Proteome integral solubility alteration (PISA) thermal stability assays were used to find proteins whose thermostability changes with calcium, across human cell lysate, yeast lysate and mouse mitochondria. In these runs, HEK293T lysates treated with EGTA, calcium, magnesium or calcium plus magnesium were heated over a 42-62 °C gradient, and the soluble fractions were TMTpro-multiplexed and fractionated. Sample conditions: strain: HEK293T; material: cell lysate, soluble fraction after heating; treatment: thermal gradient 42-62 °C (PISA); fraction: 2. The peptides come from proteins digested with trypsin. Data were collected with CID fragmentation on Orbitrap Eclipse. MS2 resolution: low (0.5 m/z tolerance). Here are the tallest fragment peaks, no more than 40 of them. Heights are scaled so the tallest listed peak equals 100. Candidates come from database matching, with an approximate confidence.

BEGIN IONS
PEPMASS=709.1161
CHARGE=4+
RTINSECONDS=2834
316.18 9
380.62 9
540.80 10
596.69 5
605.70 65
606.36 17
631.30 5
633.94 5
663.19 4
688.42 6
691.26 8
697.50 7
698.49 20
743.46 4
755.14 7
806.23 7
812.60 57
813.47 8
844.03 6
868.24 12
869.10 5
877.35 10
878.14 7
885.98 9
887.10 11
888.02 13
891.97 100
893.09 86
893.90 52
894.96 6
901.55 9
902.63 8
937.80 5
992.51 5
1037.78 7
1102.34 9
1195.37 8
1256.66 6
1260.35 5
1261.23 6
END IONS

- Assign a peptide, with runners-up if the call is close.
  1. (+304.21)-LK(+304.21)TEEGEIDYSAEEGENRR, secure

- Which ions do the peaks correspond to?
  316.18 → y5++
380.62 → y6++
540.80 → b4++
605.70 → y10++ or b5++
631.30 → y5
633.94 → b6++
663.19 → y11++
698.49 → b7++
743.46 → y6-NH3
755.14 → b8++
806.23 → y18+++
812.60 → b9++
877.35 → y15++
887.10 → b18+++
937.80 → b11++
992.51 → y17++
1037.78 → b13++
1102.34 → b14++
1195.37 → b16++

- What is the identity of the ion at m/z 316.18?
  m/z 316.18: y5++, the last 5 residues (GENRR), charge 2+.

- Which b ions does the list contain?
  b4, b6, b7, b8, b9, b11, b13, b14, b16 and b18.

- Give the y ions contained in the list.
  y5, y6, y11, y15, y17 and y18.

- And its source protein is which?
  Heterogeneous nuclear ribonucleoprotein L-like (HNRNPLL, Q8WVV9), residues 25 to 43.